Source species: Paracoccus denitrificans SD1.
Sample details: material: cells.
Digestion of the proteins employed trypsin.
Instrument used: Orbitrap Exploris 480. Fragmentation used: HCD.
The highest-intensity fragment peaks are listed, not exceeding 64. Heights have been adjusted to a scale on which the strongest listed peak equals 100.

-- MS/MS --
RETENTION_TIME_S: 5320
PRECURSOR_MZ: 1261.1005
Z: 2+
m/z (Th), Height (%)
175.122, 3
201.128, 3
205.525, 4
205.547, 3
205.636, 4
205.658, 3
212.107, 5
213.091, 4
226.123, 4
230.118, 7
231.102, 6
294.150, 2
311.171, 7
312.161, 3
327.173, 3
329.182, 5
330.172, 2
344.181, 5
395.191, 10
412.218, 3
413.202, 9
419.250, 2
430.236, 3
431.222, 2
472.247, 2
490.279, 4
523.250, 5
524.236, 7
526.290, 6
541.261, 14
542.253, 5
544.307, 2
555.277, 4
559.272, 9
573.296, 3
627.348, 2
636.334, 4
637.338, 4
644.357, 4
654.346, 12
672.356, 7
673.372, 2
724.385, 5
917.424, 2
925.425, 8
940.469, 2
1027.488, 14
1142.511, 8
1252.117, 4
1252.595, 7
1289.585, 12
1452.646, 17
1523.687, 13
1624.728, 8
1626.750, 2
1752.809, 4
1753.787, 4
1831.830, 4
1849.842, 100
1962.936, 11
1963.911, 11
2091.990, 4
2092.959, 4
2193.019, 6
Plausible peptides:
  QTVTELPQTAYFDSSESFAMIR, probability 0.99
Molecular formula: C111H169N27O38S; Precursor error: +0.9 ppm; Explained intensity: 74%; Cleavages seen: 17 of 21; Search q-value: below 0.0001; From protein: Butyryl-CoA:acetate CoA transferase (Pden_4684, A1BB51); Organism: Paracoccus denitrificans; Measured neutral mass: 2520.186 Da
Annotated peaks:
  212.11 b2-H2O
  230.12 b2
  311.17 b3-H2O
  312.16 b3-NH3
  329.18 b3
  344.18 TEL internal
  412.22 b4-H2O
  413.20 b4-NH3
  419.25 y3
  430.24 b4
  490.28 y4
  541.26 b5-H2O
  542.25 b5-NH3
  559.27 b5
  637.34 y5
  654.35 b6-H2O
  672.36 b6
  724.39 y6
  925.43 y16^2
  940.47 y8
  1027.49 y9
  1142.51 y10
  1252.12 precursor-H2O^2
  1252.60 precursor-NH3^2
  1289.59 y11
  1452.65 y12
  1523.69 y13
  1624.73 y14
  1752.81 y15
  1831.83 y16-H2O
  1849.84 y16
  1962.94 y17
  2091.99 y18
  2193.02 y19